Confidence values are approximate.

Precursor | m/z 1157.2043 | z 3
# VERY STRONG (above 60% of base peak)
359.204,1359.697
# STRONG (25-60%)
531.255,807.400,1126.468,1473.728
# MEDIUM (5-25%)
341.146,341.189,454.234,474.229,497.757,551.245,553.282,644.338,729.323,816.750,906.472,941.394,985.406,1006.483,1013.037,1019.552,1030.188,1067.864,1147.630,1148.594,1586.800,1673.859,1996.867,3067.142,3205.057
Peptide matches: {"VDFEHTPDANPEGSDNASINPDQLVYLGDPSR": "90%"}
PTMs: none
Share of listed intensity explained: 82%
Protein: BEN domain containing 2 (Bend2, A0A140LIQ5)
Protein's organism: Mus musculus
Annotated peaks: 341.146: internal NPE, 341.189: y3-H2O, 359.204: y3, 454.234: internal PDQL, 474.229: y4, 531.255: y5, 644.338: y6, 729.323: b6, 807.400: y7, 906.472: y8, 941.394: b8, 1019.552: y9, 1126.468: b10, 1147.630: y10, 1359.697: y12, 1473.728: y13, 1586.800: y14, 1673.859: y15, 1996.867: b19

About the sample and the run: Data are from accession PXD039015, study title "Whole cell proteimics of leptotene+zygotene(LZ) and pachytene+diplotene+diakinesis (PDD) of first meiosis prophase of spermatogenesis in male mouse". Organism: Mus musculus. Digest: trypsin. Run on Q Exactive Plus, fragmented with HCD.